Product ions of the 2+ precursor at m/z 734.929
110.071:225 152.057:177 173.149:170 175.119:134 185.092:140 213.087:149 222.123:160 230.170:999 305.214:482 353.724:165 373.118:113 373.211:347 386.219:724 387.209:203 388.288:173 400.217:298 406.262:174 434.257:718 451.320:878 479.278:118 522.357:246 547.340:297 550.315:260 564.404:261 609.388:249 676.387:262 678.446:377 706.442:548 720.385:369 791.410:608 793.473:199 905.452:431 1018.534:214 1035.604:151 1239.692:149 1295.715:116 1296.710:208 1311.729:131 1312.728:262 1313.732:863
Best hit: (+304.21)-ELEDNLK(+304.21)
Confidence in the match: high
Molecular formula: C52[13C]14H111N11[15N]4O21
Monoisotopic mass: 1467.8430 Da
Intensity explained: 40%
Backbone bonds with an ion: 6 of 6
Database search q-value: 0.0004
Protein match: Laminin subunit alpha-2 (LAMA2, P24043)
Position in protein: 2118-2124
Taxon: Homo sapiens
Fragment matches:
110.071 225 ?
152.057 177 ?
173.149 170 ?
175.119 134 ?
185.092 140 ?
213.087 149 ?
222.123 160 ?
230.170 999 ?
305.214 482 cleaved tag
353.724 165 ?
373.118 113 ?
373.211 347 ?
386.219 724 ?
387.209 203 ?
388.288 173 ?
400.217 298 ?
406.262 174 a1
434.257 718 b1
451.320 878 y1
479.278 118 ?
522.357 246 ?
547.340 297 b2
550.315 260 ?
564.404 261 y2
609.388 249 ?
676.387 262 b3
678.446 377 y3
706.442 548 ?
720.385 369 ?
791.410 608 b4
793.473 199 y4
905.452 431 b5
1018.534 214 b6
1035.604 151 y6
1239.692 149 ?
1295.715 116 ?
1296.710 208 ?
1311.729 131 ?
1312.728 262 ?
1313.732 863 ?

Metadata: Organism(s): Homo sapiens. Proteins were subjected to digestion with trypsin. The instrument in this experiment was Orbitrap Exploris 480; ions were fragmented by HCD.